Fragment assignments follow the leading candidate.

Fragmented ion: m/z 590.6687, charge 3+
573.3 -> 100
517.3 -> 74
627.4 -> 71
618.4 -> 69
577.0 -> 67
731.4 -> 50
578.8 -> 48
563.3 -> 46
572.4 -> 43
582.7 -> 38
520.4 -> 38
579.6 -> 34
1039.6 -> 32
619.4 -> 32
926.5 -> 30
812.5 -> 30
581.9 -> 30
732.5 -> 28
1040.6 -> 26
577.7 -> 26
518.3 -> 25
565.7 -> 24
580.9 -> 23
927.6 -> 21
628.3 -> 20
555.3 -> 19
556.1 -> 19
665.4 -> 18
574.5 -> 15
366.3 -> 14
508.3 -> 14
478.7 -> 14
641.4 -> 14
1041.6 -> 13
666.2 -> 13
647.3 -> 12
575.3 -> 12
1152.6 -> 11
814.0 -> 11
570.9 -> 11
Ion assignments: y7(2+) = 366.3; y10(2+) = 508.3; y5 = 517.3; y5+i = 518.3; b10(2+) = 520.4; y11(2+) = 565.7; b11(2+) = 577.0; y6 = 618.4; y6+i = 619.4; b12(2+) = 627.4; b6 = 641.4; y13(2+) = 665.4; y7 = 731.4; y7+i = 732.5; b16(2+) = 812.5; b9 = 926.5; b9+i = 927.6; b10 = 1039.6; b10+i = 1040.6; b11 = 1152.6
Proposed peptide: VDIIAEDLGIITGDVVK, probability 60%; else VDIIAEDLGLITGDVVK, probability 30%
The sequence fits with Ile and with Leu.

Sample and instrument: Organism(s): Ceratopteris richardii. Recorded for this sample: run type: fraction series; material: frond extract; extract: native extract, size exclusion chromatography. Cleavage enzyme: trypsin. Acquisition was done on Orbitrap Fusion. Expect fragment mass errors of up to 0.5 m/z.